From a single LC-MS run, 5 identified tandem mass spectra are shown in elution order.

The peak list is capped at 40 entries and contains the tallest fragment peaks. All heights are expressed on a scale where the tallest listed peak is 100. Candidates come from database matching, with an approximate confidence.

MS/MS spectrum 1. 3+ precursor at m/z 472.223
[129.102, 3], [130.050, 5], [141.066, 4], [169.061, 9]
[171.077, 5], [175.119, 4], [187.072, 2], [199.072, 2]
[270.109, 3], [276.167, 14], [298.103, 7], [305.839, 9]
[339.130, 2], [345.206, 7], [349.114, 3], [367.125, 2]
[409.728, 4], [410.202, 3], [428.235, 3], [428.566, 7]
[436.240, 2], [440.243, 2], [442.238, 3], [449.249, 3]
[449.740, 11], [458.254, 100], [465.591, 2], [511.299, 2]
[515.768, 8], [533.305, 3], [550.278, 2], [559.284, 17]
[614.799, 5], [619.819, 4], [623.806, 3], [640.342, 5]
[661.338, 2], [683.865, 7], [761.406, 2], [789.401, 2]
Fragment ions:
175.119: y1
276.167: y2
533.305: y4
345.206: y5++
409.728: y6++
458.254: y7++
515.768: y8++
559.284: y9++
623.806: y10++
169.061: b2
298.103: b3
449.249: y7-H2O++
449.740: y7-NH3++
550.278: y9-H2O++
614.799: y10-H2O++
367.125: b4-H2O
141.066: a2
270.109: a3
187.072: int. GE
511.299: int. PERK
640.342: int. PERKE
Candidates:
  [-17.0265]-QGESDPERKETR, probability 99%
Chemical formula: C56H91N19O24

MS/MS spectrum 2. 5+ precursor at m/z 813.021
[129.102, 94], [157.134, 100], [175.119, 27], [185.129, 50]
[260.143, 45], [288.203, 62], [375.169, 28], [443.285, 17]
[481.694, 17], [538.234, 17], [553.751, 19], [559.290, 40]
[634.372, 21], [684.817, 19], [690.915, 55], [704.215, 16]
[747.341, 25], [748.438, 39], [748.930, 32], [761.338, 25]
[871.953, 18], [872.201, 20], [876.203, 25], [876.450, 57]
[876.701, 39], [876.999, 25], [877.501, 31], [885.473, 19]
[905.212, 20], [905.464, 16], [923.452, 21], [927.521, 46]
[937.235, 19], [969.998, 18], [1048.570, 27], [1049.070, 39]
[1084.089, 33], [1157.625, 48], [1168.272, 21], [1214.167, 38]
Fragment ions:
175.119: y1
288.203: y2
885.473: y7
634.372: y10++
690.915: y11++
876.999: y14++
927.521: y15++
1048.570: y17++
1084.089: y18++
1157.625: y19++
1214.167: y20++
185.129: b2
559.290: b5
553.751: b10-H2O++
157.134: a2
260.143: int. MK
375.169: int. MKD
877.501: y14++ 13C
1049.070: y17++ 13C
Candidates:
  AIMKDPDDHTVC[+57.0215]HLLFANQTEKDILLRPELEELR as its M+1 isotope, probability 90%
Chemical formula: C177H287N49O56S2

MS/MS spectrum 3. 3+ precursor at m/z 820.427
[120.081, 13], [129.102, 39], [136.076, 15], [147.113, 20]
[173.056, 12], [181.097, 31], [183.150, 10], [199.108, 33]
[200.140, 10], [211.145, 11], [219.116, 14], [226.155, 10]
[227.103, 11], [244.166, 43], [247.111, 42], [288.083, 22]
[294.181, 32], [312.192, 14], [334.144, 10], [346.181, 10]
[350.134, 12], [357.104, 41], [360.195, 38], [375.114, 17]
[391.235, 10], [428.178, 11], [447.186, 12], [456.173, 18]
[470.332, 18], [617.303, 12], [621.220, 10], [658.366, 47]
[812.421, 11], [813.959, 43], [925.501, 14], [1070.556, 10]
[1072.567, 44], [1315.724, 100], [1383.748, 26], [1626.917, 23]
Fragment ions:
147.113: y1
244.166: y2
391.235: y3
1315.724: y11
658.366: y11++
1626.917: y14
813.959: y14++
173.056: b2
288.083: b3
375.114: b4
621.220: b6
129.102: y1-H2O
226.155: y2-H2O
357.104: b4-H2O
456.173: b5-H2O
181.097: int. PT-H2O
183.150: int. LP-CO
199.108: int. PT
200.140: int. AK
211.145: int. LP
219.116: int. VM[+15.9949]-CO
227.103: int. PE
247.111: int. VM[+15.9949]
294.181: int. LPT-H2O
312.192: int. LPT
334.144: int. SVM[+15.9949]
346.181: int. VM[+15.9949]V
360.195: int. M[+15.9949]VL
120.081: Imm-F
Candidates:
  DGDSVM[+15.9949]VLPTIPEEEAKKLFPK, probability 90%
Chemical formula: C110H179N25O36S

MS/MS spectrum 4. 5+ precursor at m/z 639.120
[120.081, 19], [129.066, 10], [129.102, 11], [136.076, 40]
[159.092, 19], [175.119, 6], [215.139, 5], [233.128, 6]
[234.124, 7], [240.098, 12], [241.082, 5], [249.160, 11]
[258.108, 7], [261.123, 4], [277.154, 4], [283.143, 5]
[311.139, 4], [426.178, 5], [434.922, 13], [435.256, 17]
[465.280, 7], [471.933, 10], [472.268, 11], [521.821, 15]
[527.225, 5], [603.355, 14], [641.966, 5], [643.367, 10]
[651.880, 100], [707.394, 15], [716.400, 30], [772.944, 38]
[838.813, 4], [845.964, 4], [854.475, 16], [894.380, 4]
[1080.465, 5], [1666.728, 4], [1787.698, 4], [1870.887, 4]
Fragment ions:
175.119: y1
465.280: y7++
521.821: y8++
603.355: y9++
651.880: y10++
434.922: y10+++
716.400: y11++
772.944: y12++
854.475: y13++
258.108: b2
643.367: y10-NH3++
707.394: y11-H2O++
845.964: y13-NH3++
240.098: b2-H2O
241.082: b2-NH3
426.178: b3-H2O
527.225: b4-H2O
233.128: int. PY-CO
249.160: int. YL-CO
261.123: int. PY
277.154: int. YL
283.143: int. FY-CO
311.139: int. FY
120.081: Imm-F
136.076: Imm-Y
159.092: Imm-W
435.256: y10+++ 13C
Candidates:
  EQWTKYEEENFYLEPYLKEVIRER, probability 90%
Chemical formula: C147H215N35O45

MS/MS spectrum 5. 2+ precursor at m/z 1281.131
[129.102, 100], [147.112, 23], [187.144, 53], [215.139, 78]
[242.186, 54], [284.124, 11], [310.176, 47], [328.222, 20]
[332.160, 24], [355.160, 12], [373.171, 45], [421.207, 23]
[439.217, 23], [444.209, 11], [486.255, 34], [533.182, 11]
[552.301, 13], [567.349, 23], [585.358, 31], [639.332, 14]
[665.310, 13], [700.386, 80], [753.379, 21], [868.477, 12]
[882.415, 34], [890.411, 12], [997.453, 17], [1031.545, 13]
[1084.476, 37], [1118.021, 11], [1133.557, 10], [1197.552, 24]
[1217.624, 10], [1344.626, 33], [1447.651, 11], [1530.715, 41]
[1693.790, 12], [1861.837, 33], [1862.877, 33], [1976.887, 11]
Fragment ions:
147.112: y1
310.176: y2
439.217: y3
552.301: y4
639.332: y5
753.379: y6
882.415: y7
997.453: y8
1084.476: y9
1197.552: y10
1344.626: y11
1530.715: y12
1693.790: y13
1861.837: y15
1976.887: y16
215.139: b2
328.222: b3
585.358: b5
700.386: b6
868.477: b8
1031.545: b9
1217.624: b10
129.102: y1-H2O
421.207: y3-H2O
567.349: b5-H2O
1118.021: b19-NH3++
187.144: a2
242.186: int. LK
284.124: int. DPA
332.160: int. PAY
355.160: int. KED-H2O
373.171: int. KED
444.209: int. ENSL
486.255: int. LKED
665.310: int. PAYWF
Candidates:
  TLLKEDPAYWFLSDENSLEYK, probability 99%
Chemical formula: C119H173N25O38

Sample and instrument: Derived from Homo sapiens. Conditions of this sample: clinical group: histologically normal; time: fetal; material: ovary; extract: basic reversed-phase peptide fractionation; method: basic reversed-phase fractionation, LTQ Orbitrap Elite; fraction: 18. Digestion enzyme: trypsin. Fragmentation was carried out by HCD.